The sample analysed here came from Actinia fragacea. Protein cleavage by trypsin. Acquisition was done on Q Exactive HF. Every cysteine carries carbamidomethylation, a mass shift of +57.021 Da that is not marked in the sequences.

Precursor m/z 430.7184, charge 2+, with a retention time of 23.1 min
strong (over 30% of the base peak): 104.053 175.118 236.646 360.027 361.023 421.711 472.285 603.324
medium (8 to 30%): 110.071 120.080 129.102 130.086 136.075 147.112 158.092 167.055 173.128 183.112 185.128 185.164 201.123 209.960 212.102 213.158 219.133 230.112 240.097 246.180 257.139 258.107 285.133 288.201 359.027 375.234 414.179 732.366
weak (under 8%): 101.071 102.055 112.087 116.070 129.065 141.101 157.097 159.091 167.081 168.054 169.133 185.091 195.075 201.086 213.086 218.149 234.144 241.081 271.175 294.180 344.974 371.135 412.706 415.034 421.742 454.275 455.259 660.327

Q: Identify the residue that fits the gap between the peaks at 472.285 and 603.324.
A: With a residue mass of 131.040, methionine (M) matches the gap of 131.039.

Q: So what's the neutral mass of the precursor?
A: 859.422 Da, found by subtracting 1.00728 from the m/z and multiplying the difference by 2.

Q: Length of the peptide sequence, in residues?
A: Peptide length = 7 residues.

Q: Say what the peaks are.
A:
- y1, 175.118
- y2, 288.201
- y3, 375.234
- y4, 472.285
- y4++, 236.646
- y5, 603.324
- y6, 732.366
- b2, 258.107
- y1-NH3, 158.092
- y2-NH3, 271.175
- y4-H2O, 454.275
- y4-NH3, 455.259
- b2-H2O, 240.097
- b2-NH3, 241.081
- b3-H2O, 371.135
- a1, 101.071
- a2, 230.112
- precursor-H2O++, 421.711
- internal-PS-CO, 157.097
- internal-PS-H2O, 167.081
- internal-SI-CO, 173.128
- internal-SI-H2O, 183.112
- internal-PS, 185.091
- internal-SI, 201.123
- immonium E, 102.055
- immonium M, 104.053
- immonium R-NH3, 112.087

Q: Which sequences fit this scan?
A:
1) QEMPSIR (99%)

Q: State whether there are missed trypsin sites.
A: Missed sites: 0.

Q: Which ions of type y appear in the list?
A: y1, y2, y3, y4, y5 and y6.

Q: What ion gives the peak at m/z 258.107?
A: Ion: b2. m/z: 258.107. Corresponds to the first 2 residues (QE), charge 1+.